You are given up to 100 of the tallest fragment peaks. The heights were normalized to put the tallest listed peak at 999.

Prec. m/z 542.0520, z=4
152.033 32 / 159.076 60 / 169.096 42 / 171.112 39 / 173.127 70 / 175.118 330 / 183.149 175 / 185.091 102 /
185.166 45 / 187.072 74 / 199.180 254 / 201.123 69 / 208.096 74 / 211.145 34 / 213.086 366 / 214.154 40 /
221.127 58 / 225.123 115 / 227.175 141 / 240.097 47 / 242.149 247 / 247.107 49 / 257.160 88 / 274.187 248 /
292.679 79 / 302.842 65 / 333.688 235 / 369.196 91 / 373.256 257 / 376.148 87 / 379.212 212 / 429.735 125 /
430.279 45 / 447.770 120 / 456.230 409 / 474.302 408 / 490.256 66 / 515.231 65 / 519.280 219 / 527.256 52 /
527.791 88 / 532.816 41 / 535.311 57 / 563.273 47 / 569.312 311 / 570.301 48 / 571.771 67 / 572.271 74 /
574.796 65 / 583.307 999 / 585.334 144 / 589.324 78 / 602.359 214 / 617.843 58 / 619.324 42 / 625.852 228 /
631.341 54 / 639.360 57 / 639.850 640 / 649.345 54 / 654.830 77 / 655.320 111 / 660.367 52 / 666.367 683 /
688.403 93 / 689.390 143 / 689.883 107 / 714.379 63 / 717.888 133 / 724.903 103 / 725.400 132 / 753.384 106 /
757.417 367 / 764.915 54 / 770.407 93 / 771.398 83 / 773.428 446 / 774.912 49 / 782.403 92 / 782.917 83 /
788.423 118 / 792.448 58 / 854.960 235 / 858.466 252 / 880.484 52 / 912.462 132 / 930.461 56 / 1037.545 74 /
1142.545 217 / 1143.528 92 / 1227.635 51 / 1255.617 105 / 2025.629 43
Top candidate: ILFRGTPHDQLVGEQTVVR (almost certain, 99%)
Calculated monoisotopic mass: 2164.1753 Da | Bonds covered: 12 of 18 | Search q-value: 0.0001 | Species: Mus musculus | Observed mass: 2164.179 Da
Fragment matches: 175.118 (y1) | 199.180 (a2) | 227.175 (b2) | 257.160 (y2-NH3) | 274.187 (y2) | 292.679 (y5-H2O²⁺) | 373.256 (y3) | 474.302 (y4) | 519.280 (b9²⁺) | 574.796 (b10-NH3²⁺) | 583.307 (b10²⁺) | 585.334 (y5-NH3) | 602.359 (y5) | 631.341 (b17³⁺) | 639.850 (b11²⁺) | 688.403 (b6) | 689.390 (b12²⁺) | 714.379 (y6-NH3) | 717.888 (b13²⁺) | 770.407 (y7-H2O) | 771.398 (y7-NH3) | 782.403 (b14²⁺) | 788.423 (y7) | 1037.545 (b9)
Likely interfering peptide: IQPDYPPERSSLIPISGHR [z=4] - 242.149 (b2) | 369.196 (y3) | 456.230 (y4) | 569.312 (y5) | 666.367 (y6)

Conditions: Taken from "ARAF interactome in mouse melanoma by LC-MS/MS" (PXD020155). Derived from Mus musculus. The proteins had been digested by trypsin. Measured on Q Exactive HF-X (HCD).